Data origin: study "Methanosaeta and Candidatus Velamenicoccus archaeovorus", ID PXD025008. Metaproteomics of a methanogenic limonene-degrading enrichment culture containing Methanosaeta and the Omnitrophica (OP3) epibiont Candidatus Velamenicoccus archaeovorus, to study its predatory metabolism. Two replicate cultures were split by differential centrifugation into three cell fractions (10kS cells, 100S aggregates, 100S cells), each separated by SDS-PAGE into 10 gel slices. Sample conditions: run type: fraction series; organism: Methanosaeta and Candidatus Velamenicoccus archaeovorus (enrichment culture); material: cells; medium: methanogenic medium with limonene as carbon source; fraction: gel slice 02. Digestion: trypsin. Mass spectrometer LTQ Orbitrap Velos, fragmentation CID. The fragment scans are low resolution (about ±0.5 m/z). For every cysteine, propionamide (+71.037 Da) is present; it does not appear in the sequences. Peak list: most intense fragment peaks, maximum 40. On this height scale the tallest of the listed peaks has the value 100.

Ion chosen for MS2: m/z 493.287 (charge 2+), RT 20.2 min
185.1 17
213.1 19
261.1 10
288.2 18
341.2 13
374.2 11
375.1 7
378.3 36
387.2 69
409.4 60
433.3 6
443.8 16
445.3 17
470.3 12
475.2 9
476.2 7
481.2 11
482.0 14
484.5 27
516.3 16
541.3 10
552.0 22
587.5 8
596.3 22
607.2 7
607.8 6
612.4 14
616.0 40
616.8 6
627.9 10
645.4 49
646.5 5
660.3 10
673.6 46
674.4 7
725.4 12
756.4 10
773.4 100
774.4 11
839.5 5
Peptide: VLQEAAINK [99%]
Chemical formula: C43H76N12O14; Theoretical neutral mass: 984.5604 Da; Explained intensity: 60%; Cleavages seen: 8 of 8; Order not fixed by the main ion series: none
Peak assignments: 185.1 (a2), 213.1 (b2), 261.1 (y2), 341.2 (b3), 374.2 (y3), 378.3 (y7-H2O++), 387.2 (y7++), 443.8 (y8++), 445.3 (y4), 470.3 (b4), 484.5 (parent-H2O++), 516.3 (y5), 541.3 (b5), 612.4 (b6), 645.4 (y6), 646.5 (y6 isotope), 725.4 (b7), 756.4 (y7-NH3), 773.4 (y7), 774.4 (y7 isotope), 839.5 (b8)